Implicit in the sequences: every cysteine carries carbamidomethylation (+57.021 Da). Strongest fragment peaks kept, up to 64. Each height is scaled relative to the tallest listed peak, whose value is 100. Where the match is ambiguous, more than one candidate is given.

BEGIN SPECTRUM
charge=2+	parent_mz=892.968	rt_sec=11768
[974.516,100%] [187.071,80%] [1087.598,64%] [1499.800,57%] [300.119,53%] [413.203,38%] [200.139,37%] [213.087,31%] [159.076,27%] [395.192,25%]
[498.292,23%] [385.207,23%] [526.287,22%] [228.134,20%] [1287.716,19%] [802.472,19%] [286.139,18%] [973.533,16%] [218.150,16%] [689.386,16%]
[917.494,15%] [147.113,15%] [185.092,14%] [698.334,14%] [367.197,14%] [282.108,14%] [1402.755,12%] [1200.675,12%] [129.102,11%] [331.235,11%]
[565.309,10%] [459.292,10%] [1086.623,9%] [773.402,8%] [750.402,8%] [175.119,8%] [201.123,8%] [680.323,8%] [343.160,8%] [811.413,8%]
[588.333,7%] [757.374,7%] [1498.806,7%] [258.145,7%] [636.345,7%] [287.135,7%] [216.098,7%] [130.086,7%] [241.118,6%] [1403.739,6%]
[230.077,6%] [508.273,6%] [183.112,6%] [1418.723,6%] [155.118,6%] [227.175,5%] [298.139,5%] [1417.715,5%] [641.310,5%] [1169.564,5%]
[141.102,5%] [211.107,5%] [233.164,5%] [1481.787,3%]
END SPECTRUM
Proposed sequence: DAVPDSLLGDLTQ(deam)QLAK - good
PTMs: deamidation on Q13 | Molecular formula: C77H129N19O29 | Monoisotopic mass: 1783.9204 Da | Intensity explained: 74% | Cleavages seen: 15 of 16
Fragment assignments: 147.113 [y1] | 218.150 [y2] | 331.235 [y3] | 459.292 [y4] | 588.333 [y5] | 689.386 [y6] | 802.472 [y7] | 917.494 [y8] | 974.516 [y9] | 1087.598 [y10] | 1200.675 [y11] | 1287.716 [y12] | 1402.755 [y13] | 1499.800 [y14] | 750.402 [y14++] | 187.071 [b2] | 286.139 [b3] | 698.334 [b7] | 811.413 [b8] | 129.102 [y1-H2O] | 130.086 [y1-NH3] | 200.139 [y2-H2O] | 201.123 [y2-NH3] | 1481.787 [y14-H2O] | 680.323 [b7-H2O] | 159.076 [a2] | 258.145 [a3] | 185.092 [int PD-CO] | 213.087 [int PD] | 227.175 [int LL] | 282.108 [int PDS-H2O] | 300.119 [int PDS] | 413.203 [int PDSL] | 526.287 [int PDSLL]

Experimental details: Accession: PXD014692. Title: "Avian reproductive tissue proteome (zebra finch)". Biological source: Taeniopygia guttata. Gonads dounced in RIPA buffer, 150 µg protein run on NuPAGE gel, 4 molecular-weight fractions per sample, in-gel trypsin digestion, StageTip desalting; EASY-nLC 1200 C18 215-min gradient, Q Exactive HF Top20 DDA, MaxQuant LFQ. Conditions of this sample: run type: fraction series; extract: RIPA buffer protein extract, SDS-PAGE in-gel tryptic digest. Proteins were cut into peptides with trypsin. Fragmentation was carried out by HCD.